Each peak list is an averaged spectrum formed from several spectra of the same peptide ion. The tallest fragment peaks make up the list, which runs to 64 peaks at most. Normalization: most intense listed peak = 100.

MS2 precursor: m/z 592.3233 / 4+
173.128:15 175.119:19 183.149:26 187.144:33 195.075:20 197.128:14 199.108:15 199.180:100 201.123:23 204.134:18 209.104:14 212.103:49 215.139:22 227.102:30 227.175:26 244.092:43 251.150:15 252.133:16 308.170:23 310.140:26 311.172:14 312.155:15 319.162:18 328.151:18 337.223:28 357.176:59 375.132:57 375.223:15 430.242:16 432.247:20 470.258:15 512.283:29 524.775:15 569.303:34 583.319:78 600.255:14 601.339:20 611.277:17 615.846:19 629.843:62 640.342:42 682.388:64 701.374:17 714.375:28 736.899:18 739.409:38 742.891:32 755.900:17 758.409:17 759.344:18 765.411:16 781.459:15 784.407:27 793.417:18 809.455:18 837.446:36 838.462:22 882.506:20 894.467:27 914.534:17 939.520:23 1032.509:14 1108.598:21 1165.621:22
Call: LIDKTEHPGPLPETVVAHLDK[Carbamidomethyl]
Confidence: speculative, 30%
Other contenders: LIDKTEHPGPLPETVVAHLD[Carbamidomethyl]K, speculative, 25%; LIDKTEHPGPLPETVVAH[Carbamidomethyl]LDK, speculative, 20%; LIDKTEH[Carbamidomethyl]PGPLPETVVAHLDK, speculative, 10%
Too few site-determining ions to place the modification firmly.
Source protein: S-adenosylmethionine decarboxylase proenzyme (speD, P0A7F6); Position in protein: 91-111; Taxon: Escherichia coli
Marked peaks, taking the likeliest candidate: y1 at 204.134; y2 at 319.162; y3 at 432.247; y4 at 569.303; y5 at 640.342; y6 at 739.409; y7 at 838.462; y8 at 939.520; y8++ at 470.258; y10 at 1165.621; y10++ at 583.319; y14++ at 765.411; b2 at 227.175; b7 at 837.446; b11++ at 601.339; b13++ at 714.375; y5-NH3++ at 312.155; b6-H2O at 682.388; b14-H2O++ at 755.900; a2 at 199.180; a7 at 809.455; int(PGP) at 252.133; int(VAH) at 308.170; int(PET-H2O) at 310.140; int(PET) at 328.151

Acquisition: Taxon: Escherichia coli. Which fragmentation method? HCD.